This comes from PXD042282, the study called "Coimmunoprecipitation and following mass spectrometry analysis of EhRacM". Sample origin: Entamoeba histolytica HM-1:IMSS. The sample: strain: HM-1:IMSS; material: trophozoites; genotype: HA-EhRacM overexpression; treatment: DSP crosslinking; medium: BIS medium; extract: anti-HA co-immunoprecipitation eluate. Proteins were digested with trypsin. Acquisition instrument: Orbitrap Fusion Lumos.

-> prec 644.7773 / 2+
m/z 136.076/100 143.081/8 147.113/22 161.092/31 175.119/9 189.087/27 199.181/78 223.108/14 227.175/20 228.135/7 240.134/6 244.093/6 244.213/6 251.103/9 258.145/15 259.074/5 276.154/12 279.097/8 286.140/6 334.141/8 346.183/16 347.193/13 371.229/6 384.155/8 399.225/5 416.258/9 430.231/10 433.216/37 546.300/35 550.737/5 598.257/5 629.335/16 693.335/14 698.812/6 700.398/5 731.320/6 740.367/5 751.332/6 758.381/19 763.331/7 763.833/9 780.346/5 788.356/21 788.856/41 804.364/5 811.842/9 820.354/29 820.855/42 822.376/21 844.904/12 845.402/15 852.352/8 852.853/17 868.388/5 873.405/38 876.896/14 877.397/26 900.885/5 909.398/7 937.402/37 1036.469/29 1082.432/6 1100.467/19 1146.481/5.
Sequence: TSYDEM[+15.9949]LSGNR, very strong, 99%
Modifications: oxidation on M6
Theoretical neutral mass: 1287.5401 Da
Error: -0.1 ppm
Protein match: FG-GAP repeat-containing protein (EHI_007970, C4LYD4)
Organism: Entamoeba histolytica
Peak annotations:
mz,ion
136.076,Imm-Y
161.092,a_2+
175.119,y_1+
189.087,b_2+
240.134,int(LSG-H2O)
258.145,int(LSG)
334.141,b_3-H2O+
346.183,y_3+
433.216,y_4+
546.300,y_5+
550.737,y_9++
629.335,y_6-CH4SO+
693.335,y_6+
758.381,y_7-CH4SO+
804.364,y_7-H2O+
822.376,y_7+
873.405,y_8-CH4SO+
937.402,y_8+
1036.469,y_9-CH4SO+
1100.467,y_9+